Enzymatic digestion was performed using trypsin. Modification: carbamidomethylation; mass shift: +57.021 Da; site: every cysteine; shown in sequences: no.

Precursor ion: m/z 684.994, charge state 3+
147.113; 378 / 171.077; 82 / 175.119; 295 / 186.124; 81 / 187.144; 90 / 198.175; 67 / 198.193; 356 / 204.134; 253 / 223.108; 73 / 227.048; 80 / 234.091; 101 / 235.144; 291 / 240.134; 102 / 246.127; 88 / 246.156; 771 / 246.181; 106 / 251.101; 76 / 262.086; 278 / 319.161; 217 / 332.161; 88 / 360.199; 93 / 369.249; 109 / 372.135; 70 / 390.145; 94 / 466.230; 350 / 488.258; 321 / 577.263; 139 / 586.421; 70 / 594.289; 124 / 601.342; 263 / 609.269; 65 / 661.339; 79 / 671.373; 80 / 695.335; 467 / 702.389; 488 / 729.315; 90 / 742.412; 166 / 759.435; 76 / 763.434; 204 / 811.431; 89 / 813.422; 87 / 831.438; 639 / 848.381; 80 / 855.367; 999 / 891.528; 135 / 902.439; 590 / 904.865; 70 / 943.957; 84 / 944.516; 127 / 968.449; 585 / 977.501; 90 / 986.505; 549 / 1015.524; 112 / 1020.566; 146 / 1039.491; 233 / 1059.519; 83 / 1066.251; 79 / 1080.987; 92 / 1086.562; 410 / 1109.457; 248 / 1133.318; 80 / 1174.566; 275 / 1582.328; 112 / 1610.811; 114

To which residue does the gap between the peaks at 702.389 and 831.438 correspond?
The separation is 129.049, consistent with glutamate (E) at residue mass 129.043.

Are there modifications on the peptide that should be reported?
No, none to report.

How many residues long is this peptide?
Peptide length = 17 residues.

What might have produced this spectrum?
TCENVFKDDIETLQNAR
Match confidence: very strong
Alternatives: none found

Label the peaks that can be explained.
246.156 -> y2, 831.438 -> y7, 702.389 -> y6, 488.258 -> y4, 175.119 -> y1, 262.086 -> b2, 1174.566 -> y10, 601.342 -> y5, 1109.457 -> b9, 944.516 -> y8, 234.091 -> a2, 360.199 -> y3, 813.422 -> y7-H2O